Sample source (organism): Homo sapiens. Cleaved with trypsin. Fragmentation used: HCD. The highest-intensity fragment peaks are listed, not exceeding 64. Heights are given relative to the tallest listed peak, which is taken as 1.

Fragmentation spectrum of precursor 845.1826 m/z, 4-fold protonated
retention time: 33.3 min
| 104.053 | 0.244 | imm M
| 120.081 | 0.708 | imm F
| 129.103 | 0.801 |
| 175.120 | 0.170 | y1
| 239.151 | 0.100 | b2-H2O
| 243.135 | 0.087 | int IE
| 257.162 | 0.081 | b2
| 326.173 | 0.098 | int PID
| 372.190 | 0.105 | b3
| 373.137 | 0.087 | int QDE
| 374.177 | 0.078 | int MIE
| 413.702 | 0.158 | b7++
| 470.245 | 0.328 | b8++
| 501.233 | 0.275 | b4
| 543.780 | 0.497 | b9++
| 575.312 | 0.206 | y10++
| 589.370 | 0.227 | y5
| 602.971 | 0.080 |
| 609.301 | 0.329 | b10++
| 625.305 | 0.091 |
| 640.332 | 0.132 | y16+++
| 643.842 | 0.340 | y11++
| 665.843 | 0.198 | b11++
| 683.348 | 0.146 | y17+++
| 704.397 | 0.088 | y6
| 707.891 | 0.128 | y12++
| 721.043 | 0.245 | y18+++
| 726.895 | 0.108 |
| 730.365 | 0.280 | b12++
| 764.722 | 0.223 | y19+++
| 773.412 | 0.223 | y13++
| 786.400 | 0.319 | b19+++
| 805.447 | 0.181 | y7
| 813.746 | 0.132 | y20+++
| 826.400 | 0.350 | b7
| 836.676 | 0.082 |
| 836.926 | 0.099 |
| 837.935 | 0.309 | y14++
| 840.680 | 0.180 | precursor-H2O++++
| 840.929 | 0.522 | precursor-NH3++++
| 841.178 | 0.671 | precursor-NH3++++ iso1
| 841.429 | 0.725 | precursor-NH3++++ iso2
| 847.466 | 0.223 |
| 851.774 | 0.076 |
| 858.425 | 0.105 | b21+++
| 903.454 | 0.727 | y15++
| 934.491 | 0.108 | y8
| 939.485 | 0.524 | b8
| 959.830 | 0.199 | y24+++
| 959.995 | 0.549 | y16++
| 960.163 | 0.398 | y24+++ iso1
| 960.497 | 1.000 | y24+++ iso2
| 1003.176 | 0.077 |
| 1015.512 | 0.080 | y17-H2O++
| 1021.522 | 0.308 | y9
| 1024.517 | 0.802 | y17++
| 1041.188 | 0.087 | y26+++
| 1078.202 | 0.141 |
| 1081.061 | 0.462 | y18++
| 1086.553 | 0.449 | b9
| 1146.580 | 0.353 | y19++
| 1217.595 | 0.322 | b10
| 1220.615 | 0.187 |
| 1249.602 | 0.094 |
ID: KQDEPIDLFMIEIMEMKHKSETDTSLIR, probability 0.99
Mods: none | Chemical formula: C146H241N37O48S3 | Monoisotopic mass: 3376.6717 Da | Intensity explained: 88% | From protein: T-complex protein 1 subunit zeta (CCT6A, P40227) | Order not fixed by the main ion series: K1-Q2, P5-D7, T24-I27